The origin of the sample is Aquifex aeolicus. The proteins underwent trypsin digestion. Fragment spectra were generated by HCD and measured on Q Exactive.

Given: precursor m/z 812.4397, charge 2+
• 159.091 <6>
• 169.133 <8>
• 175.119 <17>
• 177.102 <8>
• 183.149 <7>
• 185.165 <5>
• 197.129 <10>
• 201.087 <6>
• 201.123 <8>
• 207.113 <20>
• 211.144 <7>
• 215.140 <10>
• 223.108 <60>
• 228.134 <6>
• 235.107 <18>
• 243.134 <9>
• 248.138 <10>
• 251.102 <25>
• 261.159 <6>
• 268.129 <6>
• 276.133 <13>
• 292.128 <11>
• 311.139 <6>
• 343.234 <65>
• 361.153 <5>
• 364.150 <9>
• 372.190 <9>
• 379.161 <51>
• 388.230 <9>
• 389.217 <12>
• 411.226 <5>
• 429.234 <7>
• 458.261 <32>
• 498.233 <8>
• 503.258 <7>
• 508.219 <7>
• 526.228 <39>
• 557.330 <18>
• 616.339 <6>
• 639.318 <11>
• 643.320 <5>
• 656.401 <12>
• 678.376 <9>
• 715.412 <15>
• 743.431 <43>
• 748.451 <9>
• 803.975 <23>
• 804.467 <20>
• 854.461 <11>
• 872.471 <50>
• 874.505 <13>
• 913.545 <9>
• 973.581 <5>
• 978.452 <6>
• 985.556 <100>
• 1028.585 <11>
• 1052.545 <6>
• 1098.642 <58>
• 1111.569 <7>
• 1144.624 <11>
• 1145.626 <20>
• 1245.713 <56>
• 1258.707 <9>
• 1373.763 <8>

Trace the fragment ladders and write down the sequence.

The precursor is at m/z 812.4397, its charge is 2+, and its neutral mass is 1622.865 Da.

y ladder, starting at 19.018 for water plus a proton, read from the C-terminus:
y? 343.234: +324.216 = a gap of unknown composition
y? 458.261: +115.027 = D
y? 557.330: +99.069 = V
y? 656.401: +99.071 = V
y? 743.431: +87.030 = S
y? 872.471: +129.040 = E
y? 985.556: +113.085 = L/I
y? 1098.642: +113.086 = L/I
y? 1245.713: +147.071 = F
y? 1373.763: +128.050 = Q
Last y ion to MH+: 250.11 = possibly S + Y

Stepping through the b ions from the N-terminus, beginning from a proton (1.007):
b2 251.102: +250.095 = possibly S + Y
b3 379.161: +128.059 = Q
b4 526.228: +147.067 = F
b5 639.318: +113.090 = L/I

Sequence with mass gaps: <250.095>QFLLESVVD<324.216>. Leu and Ile weigh the same, so both are written L.

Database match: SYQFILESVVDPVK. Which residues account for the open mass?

Gap 250.095 -> SY (250.095)
Gap 324.216 -> PVK (324.216)
The whole peptide comes to 1622.856 Da, against 1622.865 measured.

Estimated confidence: probable
Identified fragments: 169.133 -> int. PV-CO, 197.129 -> int. PV, 215.140 -> int. LE-CO, 223.108 -> a2, 243.134 -> int. LE, 248.138 -> int. QF-CO, 251.102 -> b2, 261.159 -> int. FI, 276.133 -> int. QF, 292.128 -> int. YQ, 343.234 -> y3, 361.153 -> b3-H2O, 379.161 -> b3, 389.217 -> int. QFI, 411.226 -> int. VVDP, 429.234 -> int. LESV, 458.261 -> y4, 498.233 -> a4, 508.219 -> b4-H2O, 526.228 -> b4, 557.330 -> y5, 639.318 -> b5, 656.401 -> y6, 678.376 -> y12-H2O++, 743.431 -> y7, 854.461 -> y8-H2O, 872.471 -> y8, 985.556 -> y9, 1098.642 -> y10, 1245.713 -> y11, 1373.763 -> y12